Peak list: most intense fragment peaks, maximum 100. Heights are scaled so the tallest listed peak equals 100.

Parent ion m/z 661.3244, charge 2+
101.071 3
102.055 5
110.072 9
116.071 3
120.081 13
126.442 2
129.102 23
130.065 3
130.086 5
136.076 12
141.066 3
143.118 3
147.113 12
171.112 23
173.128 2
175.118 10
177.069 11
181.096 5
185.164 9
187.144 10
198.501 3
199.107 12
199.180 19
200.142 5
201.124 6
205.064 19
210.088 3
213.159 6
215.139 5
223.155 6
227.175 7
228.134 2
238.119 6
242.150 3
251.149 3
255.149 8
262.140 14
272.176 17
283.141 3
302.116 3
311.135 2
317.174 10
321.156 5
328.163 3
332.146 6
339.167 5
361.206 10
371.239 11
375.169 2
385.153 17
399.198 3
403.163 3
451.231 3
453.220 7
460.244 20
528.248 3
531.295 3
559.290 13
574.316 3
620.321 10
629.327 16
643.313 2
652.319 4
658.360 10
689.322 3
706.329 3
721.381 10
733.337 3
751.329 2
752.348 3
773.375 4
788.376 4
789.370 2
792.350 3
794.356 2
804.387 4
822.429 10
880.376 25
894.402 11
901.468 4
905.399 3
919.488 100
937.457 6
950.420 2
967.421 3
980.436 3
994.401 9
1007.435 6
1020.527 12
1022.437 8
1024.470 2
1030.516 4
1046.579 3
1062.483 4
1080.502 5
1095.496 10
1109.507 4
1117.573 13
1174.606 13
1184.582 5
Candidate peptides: {"M(ox)GPTPTFNVVDK": "99%"}
Modifications: oxidation on M1
Precursor mass error: -3.1 ppm
Explained intensity: 46%
From protein: NAD-dependent epimerase/dehydratase domain-containing protein (SMACR_05176, A0A8S8ZSL4)
Organism: Sordaria macrospora
Observed mass: 1320.634 Da
Fragment matches:
- 120.081: F immonium
- 129.102: y1-H2O
- 130.086: y1-NH3
- 141.066: b2-CH4SO
- 147.113: y1
- 177.069: a2
- 205.064: b2
- 238.119: b3-CH4SO
- 262.140: y2
- 302.116: b3
- 361.206: y3
- 375.169: a4
- 385.153: b4-H2O
- 403.163: b4
- 451.231: y8-H2O++
- 460.244: y8++
- 559.290: y10++
- 574.316: y5
- 629.327: precursor-CH4SO++
- 652.319: precursor-H2O++
- 721.381: y6
- 822.429: y7
- 901.468: y8-H2O
- 919.488: y8
- 1020.527: y9
- 1117.573: y10
- 1174.606: y11

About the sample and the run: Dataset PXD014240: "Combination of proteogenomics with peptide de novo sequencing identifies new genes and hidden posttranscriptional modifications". Organism(s): Sordaria macrospora. Experimental condition: strain: R19027 (wild type); genotype: wild type; genome: PRJNA391581; material: mycelium; time: 7 days; medium: BMM liquid medium; method: trypsin digestion, pH 8. Digestion enzyme: trypsin.